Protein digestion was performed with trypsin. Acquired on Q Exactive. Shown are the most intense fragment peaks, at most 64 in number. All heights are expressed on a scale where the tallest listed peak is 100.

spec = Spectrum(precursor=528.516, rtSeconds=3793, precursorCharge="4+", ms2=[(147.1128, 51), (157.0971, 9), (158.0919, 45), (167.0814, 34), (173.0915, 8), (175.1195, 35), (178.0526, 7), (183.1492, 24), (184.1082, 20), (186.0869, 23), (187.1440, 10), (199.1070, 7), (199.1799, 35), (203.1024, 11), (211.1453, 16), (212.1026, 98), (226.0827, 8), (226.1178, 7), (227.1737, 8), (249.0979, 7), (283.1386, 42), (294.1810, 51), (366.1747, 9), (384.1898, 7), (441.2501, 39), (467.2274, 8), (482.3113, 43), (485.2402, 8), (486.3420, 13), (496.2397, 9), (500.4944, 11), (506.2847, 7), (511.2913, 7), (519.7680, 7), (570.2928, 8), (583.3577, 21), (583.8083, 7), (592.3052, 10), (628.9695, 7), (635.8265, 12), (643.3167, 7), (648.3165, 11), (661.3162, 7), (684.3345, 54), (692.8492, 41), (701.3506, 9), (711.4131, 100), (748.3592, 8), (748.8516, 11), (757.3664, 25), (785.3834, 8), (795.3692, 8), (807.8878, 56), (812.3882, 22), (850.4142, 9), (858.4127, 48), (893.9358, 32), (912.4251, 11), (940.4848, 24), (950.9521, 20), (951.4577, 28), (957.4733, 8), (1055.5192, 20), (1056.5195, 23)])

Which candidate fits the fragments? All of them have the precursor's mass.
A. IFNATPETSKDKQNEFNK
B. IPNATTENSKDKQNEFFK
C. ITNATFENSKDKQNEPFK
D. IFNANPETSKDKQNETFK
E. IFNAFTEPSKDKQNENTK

Candidate B. Matching b and y ions: 1 for A, 18 for B, 2 for C, 2 for D and 1 for E.

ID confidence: 99%
Ions assigned:
mz,ion
147.11,y1+ +K
294.18,y2+ +F
441.25,y3+ +F
570.29,y4+ +E
684.33,y5+ +N
812.39,y6+ +Q
940.48,y7+ +K
1055.52,y8+ +D
592.31,y9++ +K
635.83,y10++ +S
692.85,y11++ +N
757.37,y12++ +E
807.89,y13++ +T
858.41,y14++ +T
893.94,y15++ +A
950.95,y16++ +N
211.15,b2+ +IP
1056.52,b10+
795.37,y6-NH3+
748.36,y12-H2O++
748.85,y12-NH3++
519.77,b10-H2O++
183.15,a2+
158.09,int(NA-CO)
173.09,int(AT)
184.11,int(PN-CO)
186.09,int(NA)
203.10,int(TT)
212.10,int(PN)
283.14,int(PNA)
384.19,int(PNAT)
951.46,y16++ 13C